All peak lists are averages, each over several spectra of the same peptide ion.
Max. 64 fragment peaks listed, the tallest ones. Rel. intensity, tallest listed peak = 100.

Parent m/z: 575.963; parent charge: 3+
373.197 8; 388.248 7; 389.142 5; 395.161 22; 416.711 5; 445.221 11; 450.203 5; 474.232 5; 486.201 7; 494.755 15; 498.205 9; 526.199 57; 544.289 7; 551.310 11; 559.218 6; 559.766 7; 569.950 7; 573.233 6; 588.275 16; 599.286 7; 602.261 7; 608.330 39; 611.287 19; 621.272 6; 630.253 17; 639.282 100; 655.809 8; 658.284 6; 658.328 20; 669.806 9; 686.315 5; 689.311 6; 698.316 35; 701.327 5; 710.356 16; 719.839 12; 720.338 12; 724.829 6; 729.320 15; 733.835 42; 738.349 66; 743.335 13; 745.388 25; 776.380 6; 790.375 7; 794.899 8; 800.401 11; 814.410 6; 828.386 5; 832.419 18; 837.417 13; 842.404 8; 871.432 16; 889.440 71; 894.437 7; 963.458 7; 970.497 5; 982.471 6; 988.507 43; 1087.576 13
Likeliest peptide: HGAEMLVVGSHGYGAIK
Match confidence: high
Modified residues: none | Elemental formula: C76H120N22O22S | Calculated mass: 1724.8668 Da | Bond coverage: 14 of 16
Ion assignments: {"b6": 639.282, "y9": 889.440, "b7": 738.349, "b5": 526.199, "y10": 988.507, "b15++": 733.835, "y6": 608.330, "b14++": 698.316, "y7": 745.388, "b4": 395.161, "a6": 611.287, "y8": 832.419, "b12++": 588.275, "a7": 710.356, "y9-H2O": 871.432, "y10++": 494.755, "b8": 837.417, "y11": 1087.576, "b7-H2O": 720.338, "y9++": 445.221, "y5": 551.310, "b13++": 669.806, "a5": 498.205, "y16++": 794.899, "y7++": 373.197, "b16++": 790.375, "y4": 388.248, "b11++": 559.766, "b9": 894.437, "b10-H2O": 963.458, "y11++": 544.289, "precursor-H2O+++": 569.950, "b14-H2O++": 689.311, "b6-H2O": 621.272, "b15-H2O++": 724.829, "y8-H2O": 814.410, "y10-H2O": 970.497, "internal GAEM": 389.142, "y8++": 416.711}

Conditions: The specimen is from Zea mays. Acquired with CID fragmentation.